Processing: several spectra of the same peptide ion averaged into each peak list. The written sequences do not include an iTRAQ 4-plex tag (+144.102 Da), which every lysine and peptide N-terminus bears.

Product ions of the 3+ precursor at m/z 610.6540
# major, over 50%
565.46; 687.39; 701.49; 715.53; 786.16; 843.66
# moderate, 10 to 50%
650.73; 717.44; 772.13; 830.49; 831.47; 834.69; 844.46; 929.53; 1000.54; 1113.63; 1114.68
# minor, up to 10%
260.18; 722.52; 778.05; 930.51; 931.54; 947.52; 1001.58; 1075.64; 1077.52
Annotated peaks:
701.49 → y6
929.53 → y8 +VE
1113.63 → y10 +LA
786.16 → y14^2+
260.18 → b1 +N[+0.9840]
717.44 → b5
565.46 → b9^2+
650.73 → b11^2+ +GN
715.53 → b12^2+ +E
772.13 → b13^2+ +I
830.49 → y7 or b6
1000.54 → y9 or b8
930.51 → y8 M+1
1114.68 → y10 M+1
Sequence: N[+0.9840]EGRDLAVEGNEIIR
Estimated probability: 0.99
Not ruled out: nothing close
Cleavages seen: 7 of 14 | From protein: Ribulose bisphosphate carboxylase large chain (rbcL, O03042) | Location: 432-446 | Species: Arabidopsis thaliana

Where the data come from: Species: Arabidopsis thaliana. Fragmentation mode: CID. Fragments were measured at unit resolution, so match them within 0.5 m/z.